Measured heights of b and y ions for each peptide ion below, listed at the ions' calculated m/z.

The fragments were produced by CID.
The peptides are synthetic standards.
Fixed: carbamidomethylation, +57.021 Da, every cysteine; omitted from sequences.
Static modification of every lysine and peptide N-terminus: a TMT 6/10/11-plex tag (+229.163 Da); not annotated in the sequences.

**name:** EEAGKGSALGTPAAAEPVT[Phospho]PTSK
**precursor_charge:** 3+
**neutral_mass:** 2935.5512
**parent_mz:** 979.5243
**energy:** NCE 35
# ProductMz	RA	annotation
331.21	10	y4^2
359.21	20	b1
376.28	110	y1
463.31	30	y2
471.25	20	y6^2
487.29	20	b5^2
488.26	20	b2
515.80	10	b6^2
519.78	50	y7^2
559.29	40	b3
564.36	20	y3
584.30	20	y8^2
594.83	40	b8^2
616.31	10	b4
651.38	70	b9^2
655.33	20	y10^2
661.41	410	y4
679.89	40	b10^2
690.85	50	y11^2
730.41	260	b11^2
739.38	60	y12^2
778.94	30	b12^2
789.90	40	y13^2
814.46	130	b13^2
818.41	30	y14^2
842.42	40	y5
849.97	220	b14^2
874.96	50	y15^2
885.49	340	b15^2
910.47	50	y16^2
941.49	200	y6
950.01	999	b16^2
953.99	20	y17^2
998.54	30	b17^2
1030.59	30	b6
1038.54	160	y7
1048.08	100	b18^2
1117.63	40	b7
1138.58	10	b19^2
1161.13	40	y19^2
1167.59	20	y8
1188.66	20	b8
1189.64	30	y20^2
1225.16	20	y21^2
1238.62	30	y9
1281.15	20	b22^2
1301.75	50	b9
1309.66	20	y10
1358.77	30	b10
1380.70	30	y11
1459.82	70	b11
1477.75	40	y12
1769.98	10	b15
1899.02	60	b16

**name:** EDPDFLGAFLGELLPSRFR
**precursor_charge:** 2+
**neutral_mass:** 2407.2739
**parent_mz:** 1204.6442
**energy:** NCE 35
# ProductMz	RA	annotation
474.24	60	b2
662.37	10	y5
686.32	70	b4
861.99	180	y15^2
888.54	20	y7
968.03	999	y17^2
1025.54	40	y18^2
1074.53	10	b8
1117.59	10	b18^2
1187.69	10	y10
1520.75	20	b12
1722.97	90	y15
1746.92	10	b14
1935.05	50	y17

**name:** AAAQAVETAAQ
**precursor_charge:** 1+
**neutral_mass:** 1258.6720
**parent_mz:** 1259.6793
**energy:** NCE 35
# ProductMz	RA	annotation
372.24	30	b2
443.28	70	b3
571.34	260	b4
642.38	380	b5
741.45	500	b6
870.49	599	b7
971.54	529	b8
1042.57	509	b9
1113.61	999	b10

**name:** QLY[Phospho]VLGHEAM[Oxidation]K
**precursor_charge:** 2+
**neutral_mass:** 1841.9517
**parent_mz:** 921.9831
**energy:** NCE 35
# ProductMz	RA	annotation
358.23	460	b1
376.28	809	y1
459.24	150	y6^2
471.31	250	b2
523.31	130	y2
560.79	20	b7^2
594.35	500	y3
625.31	30	b8^2
660.83	70	b9^2
714.34	500	b3
723.39	290	y4
734.35	160	b10^2
743.37	50	y10^2
813.41	999	b4
860.45	589	y5
926.49	230	b5
983.52	310	b6
1030.56	290	y7
1120.58	450	b7
1129.62	250	y8
1249.62	609	b8
1320.66	240	b9
1372.65	210	y9
1467.69	330	b10
1485.74	310	y10

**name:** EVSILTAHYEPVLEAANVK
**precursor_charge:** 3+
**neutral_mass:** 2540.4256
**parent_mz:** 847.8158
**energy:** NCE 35
# ProductMz	RA	annotation
359.21	20	b1
376.28	130	y1
430.76	20	y6^2
458.28	20	b2
475.34	60	y2
540.82	190	b8^2
545.31	30	b3
585.36	130	y9^2
589.39	190	y3
622.35	170	b9^2
658.40	50	b4
660.42	170	y4
686.87	999	b10^2
731.46	190	y5
735.40	100	b11^2
771.48	140	b5
784.93	290	b12^2
799.94	50	y12^2
835.46	10	y13^2
860.50	150	y6
872.53	70	b6
905.99	300	b14^2
941.51	250	b15^2
942.53	100	y15^2
943.57	170	b7
973.59	120	y7
977.03	180	b16^2
1034.05	120	b17^2
1042.58	10	y17^2
1072.66	30	y8
1080.63	50	b8
1083.59	160	b18^2
1169.71	490	y9
1243.69	20	b9
1298.75	120	y10
1372.73	70	b10
1461.82	50	y11

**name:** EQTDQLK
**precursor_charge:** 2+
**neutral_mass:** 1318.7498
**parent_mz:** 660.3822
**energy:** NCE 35
# ProductMz	RA	annotation
359.21	200	b1
376.28	310	y1
487.27	130	b2
489.36	130	y2
588.32	80	b3
617.42	789	y3
703.35	999	b4
732.45	120	y4
831.40	190	b5
833.49	160	y5
944.49	250	b6
961.55	180	y6

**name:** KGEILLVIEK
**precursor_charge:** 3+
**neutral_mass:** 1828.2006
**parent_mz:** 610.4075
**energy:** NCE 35
# ProductMz	RA	annotation
376.28	250	y1
387.25	170	b3^2
443.79	150	b4^2
500.33	569	b5^2
505.32	230	y2
556.88	999	b6^2
593.39	10	y8^2
618.40	310	y3
662.95	130	b8^2
717.47	260	y4
727.47	100	b9^2
773.49	10	b3
830.55	100	y5
886.58	10	b4
943.64	40	y6
999.66	20	b5
1056.72	20	y7
1112.74	30	b6
1211.81	10	b7

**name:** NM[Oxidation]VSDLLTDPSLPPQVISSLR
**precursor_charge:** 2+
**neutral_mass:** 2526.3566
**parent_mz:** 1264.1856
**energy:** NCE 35
# ProductMz	RA	annotation
590.32	10	b3
792.38	70	b5
899.53	20	y8
905.46	40	b6
996.58	340	y9
1018.54	40	b7
1109.67	30	y10
1119.59	30	b8
1196.70	10	y11
1234.62	490	b9
1293.75	999	y12
1408.78	40	y13
1418.70	10	b11
1509.83	50	y14
1531.79	60	b12
1622.91	20	y15
1736.00	60	y16
1938.05	10	y18

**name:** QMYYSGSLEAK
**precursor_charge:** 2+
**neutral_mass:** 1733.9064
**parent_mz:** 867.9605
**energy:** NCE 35
# ProductMz	RA	annotation
358.23	579	b1
376.28	759	y1
447.31	719	y2
460.77	180	y7^2
489.27	659	b2
542.30	20	y8^2
576.36	380	y3
652.33	979	b3
689.44	230	y4
776.47	280	y5
815.40	809	b4
833.49	819	y6
902.43	420	b5
920.53	999	y7
959.45	260	b6
1046.48	400	b7
1083.59	999	y8
1159.57	180	b8
1246.65	649	y9
1288.61	879	b9
1359.65	589	b10
1377.69	619	y10

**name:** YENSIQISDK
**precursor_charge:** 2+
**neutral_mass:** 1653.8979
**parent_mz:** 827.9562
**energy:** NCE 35
# ProductMz	RA	annotation
376.28	999	y1
393.23	132	b1
491.30	75	y2
522.28	245	b2
578.33	377	y3
636.32	170	b3
691.42	264	y4
723.35	358	b4
836.44	170	b5
932.56	132	y6
964.49	377	b6
1019.59	113	y7
1077.58	283	b7
1133.64	264	y8
1164.61	94	b8
1262.68	207	y9
1279.64	829	b9